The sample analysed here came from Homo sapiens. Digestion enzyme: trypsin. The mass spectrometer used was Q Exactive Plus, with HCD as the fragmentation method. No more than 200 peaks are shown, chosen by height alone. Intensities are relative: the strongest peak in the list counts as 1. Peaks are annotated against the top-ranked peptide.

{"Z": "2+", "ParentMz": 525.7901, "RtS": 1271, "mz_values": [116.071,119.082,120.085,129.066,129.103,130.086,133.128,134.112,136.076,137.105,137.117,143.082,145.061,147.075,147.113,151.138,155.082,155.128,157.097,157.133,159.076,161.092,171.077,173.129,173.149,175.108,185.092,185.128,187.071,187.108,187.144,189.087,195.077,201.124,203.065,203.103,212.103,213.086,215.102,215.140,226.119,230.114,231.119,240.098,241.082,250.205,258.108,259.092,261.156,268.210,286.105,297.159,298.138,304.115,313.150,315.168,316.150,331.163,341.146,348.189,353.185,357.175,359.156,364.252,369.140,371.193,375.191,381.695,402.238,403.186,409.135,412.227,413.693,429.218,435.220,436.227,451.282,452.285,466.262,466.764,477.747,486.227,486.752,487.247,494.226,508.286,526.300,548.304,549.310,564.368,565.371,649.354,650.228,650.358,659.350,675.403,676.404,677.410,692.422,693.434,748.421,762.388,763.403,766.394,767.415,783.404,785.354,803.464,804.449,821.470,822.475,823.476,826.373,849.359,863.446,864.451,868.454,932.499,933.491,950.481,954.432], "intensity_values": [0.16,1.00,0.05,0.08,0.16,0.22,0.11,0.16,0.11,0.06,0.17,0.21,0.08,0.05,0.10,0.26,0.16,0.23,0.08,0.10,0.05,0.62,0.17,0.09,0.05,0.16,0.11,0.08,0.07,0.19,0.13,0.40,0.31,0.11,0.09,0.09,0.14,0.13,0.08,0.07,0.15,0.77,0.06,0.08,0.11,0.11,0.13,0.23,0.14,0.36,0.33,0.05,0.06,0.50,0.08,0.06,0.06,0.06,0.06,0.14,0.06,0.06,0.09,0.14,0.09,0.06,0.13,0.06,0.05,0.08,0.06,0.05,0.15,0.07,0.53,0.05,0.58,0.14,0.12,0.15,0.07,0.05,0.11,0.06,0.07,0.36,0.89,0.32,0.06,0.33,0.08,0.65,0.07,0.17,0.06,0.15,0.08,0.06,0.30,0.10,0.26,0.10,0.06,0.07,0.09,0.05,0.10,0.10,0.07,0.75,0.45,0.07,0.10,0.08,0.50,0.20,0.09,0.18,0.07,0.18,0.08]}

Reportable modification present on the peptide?
Yes. What should be reported: a SILAC label on K9.

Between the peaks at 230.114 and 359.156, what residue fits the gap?
Here the gap is 129.042, a match for glutamate (E) with its residue mass of 129.043.

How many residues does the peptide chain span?
9 residues in total.

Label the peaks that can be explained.
151.138 y1+, 250.205 y2+, 364.252 y3+, 451.282 y4+, 564.368 y5+, 692.422 y6+, 821.470 y7+, 230.114 b2+, 359.156 b3+, 133.128 y1-H2O+, 134.112 y1-NH3+, 675.403 y6-NH3+, 803.464 y7-H2O+, 804.449 y7-NH3+, 402.238 y7-H2O++, 932.499 y8-NH3+, 466.262 y8-H2O++, 212.103 b2-H2O+, 213.086 b2-NH3+, 341.146 b3-H2O+, 331.163 a3+, 315.168 int(ISN), 353.185 int(EQI-H2O), 371.193 int(EQI), 231.119 b2+ 13C, 452.285 y4+ 13C, 565.371 y5+ 13C, 676.404 y6-NH3+ 13C, 677.410 y6-NH3+ 13C2, 822.475 y7+ 13C, 823.476 y7+ 13C2

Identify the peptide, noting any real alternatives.
TQEQISNVK(+4.03)
Reliability: very strong, 99%

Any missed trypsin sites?
No.

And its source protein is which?
Isoform 2 of Nebulette (NEBL, O76041-2), residues 113 to 121.

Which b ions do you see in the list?
b2 and b3.

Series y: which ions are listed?
y1, y2, y3, y4, y5, y6 and y7.